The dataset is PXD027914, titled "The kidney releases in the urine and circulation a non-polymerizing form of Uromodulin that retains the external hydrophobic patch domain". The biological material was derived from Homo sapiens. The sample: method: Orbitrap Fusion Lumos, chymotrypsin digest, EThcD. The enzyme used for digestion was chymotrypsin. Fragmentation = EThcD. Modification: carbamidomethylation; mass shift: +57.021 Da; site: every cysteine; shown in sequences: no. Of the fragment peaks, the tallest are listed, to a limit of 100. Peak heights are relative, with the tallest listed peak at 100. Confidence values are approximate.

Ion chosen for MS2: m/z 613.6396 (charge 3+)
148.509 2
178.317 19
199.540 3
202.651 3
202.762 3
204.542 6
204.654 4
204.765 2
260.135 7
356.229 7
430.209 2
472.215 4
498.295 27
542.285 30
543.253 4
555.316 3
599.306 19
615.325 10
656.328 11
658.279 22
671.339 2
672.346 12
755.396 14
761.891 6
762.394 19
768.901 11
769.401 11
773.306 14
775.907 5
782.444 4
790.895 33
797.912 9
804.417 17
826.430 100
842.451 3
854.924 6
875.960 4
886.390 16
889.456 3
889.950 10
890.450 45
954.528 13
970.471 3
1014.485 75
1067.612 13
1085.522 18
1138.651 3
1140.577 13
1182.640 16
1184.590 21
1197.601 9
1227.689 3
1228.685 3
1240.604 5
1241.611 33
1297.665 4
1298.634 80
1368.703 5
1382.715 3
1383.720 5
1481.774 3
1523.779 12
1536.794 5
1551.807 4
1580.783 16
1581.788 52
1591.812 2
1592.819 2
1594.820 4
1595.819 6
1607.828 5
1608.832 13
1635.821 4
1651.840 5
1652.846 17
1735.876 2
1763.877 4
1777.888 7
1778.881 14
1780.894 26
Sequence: NQDPADDLKAVGGKPAGW - confident, 99%
Molecular formula: C80H123N23O27
Calculated mass: 1837.8959 Da
Precursor mass error: +0.6 ppm
Peak annotations: {"c2": 260.135, "internal-KAVG": 356.229, "y4": 430.209, "c4": 472.215, "z5": 542.285, "c5": 543.253, "z6": 599.306, "y6": 615.325, "z7": 656.328, "c6": 658.279, "y7": 672.346, "z8": 755.396, "c15^2": 762.394, "c7": 773.306, "z16^2": 790.895, "c16^2": 797.912, "z9": 826.430, "y9": 842.451, "z17^2": 854.924, "c8": 886.390, "z10": 954.528, "c9": 1014.485, "z11": 1067.612, "c10": 1085.522, "z12": 1182.640, "c11": 1184.590, "c12-H": 1240.604, "c12": 1241.611, "z13": 1297.665, "c13": 1298.634, "z14": 1368.703, "y15": 1481.774, "c15": 1523.779, "z16": 1580.783, "z16+H": 1581.788, "c16": 1594.820, "c16 M+1": 1595.819, "c17": 1651.840}